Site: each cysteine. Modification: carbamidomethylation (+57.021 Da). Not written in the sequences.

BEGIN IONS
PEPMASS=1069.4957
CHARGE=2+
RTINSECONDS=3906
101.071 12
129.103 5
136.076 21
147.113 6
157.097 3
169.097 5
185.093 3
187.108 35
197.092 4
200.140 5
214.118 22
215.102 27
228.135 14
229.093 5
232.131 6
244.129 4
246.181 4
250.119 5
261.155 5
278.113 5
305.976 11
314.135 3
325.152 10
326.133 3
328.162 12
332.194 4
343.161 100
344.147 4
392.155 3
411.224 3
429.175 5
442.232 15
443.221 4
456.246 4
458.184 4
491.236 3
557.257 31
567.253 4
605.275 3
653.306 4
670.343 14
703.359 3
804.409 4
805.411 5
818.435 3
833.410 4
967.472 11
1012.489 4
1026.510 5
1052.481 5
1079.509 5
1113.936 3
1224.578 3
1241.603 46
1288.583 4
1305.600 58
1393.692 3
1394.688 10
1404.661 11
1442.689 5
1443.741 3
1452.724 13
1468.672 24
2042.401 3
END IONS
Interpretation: DVQVDIYPENM[Oxidation]TEENVVK (fairly high, 90%)
Mods: oxidation on M11 | Elemental formula: C91H144N22O35S | Monoisotopic mass: 2136.9885 Da | Share of listed intensity explained: 73% | Neutral mass: 2136.977 Da | Order not fixed by the main ion series: D1-V2, P8-E9, N10-M11, T12-V16
Labelled peaks: immonium Q at 101.071, y1-H2O at 129.103, immonium Y at 136.076, y1 at 147.113, a2 at 187.108, b2-H2O at 197.092, internal VQ-CO at 200.140, internal NV at 214.118, b2 at 215.102, internal VQ at 228.135, y2 at 246.181, b3-H2O at 325.152, b3-NH3 at 326.133, b3 at 343.161, b4 at 442.232, internal QVDI at 456.246, b5 at 557.257, y11 2+ at 653.306, b6 at 670.343, a7 at 805.411, y7 at 818.435, b7 at 833.410, y9 at 1079.509, y11-CH4SO at 1241.603, y11-NH3 at 1288.583, y11 at 1305.600, y12-CH4SO at 1404.661, y12 at 1468.672

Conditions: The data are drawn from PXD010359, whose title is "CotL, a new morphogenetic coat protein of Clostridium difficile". The sample derives from Clostridioides difficile 630. The sample: strain: 630; material: spores; extract: total spore proteins, urea 8 M. The protein sample was treated with trypsin for digestion. Mass spectrometer Q Exactive HF, fragmentation HCD.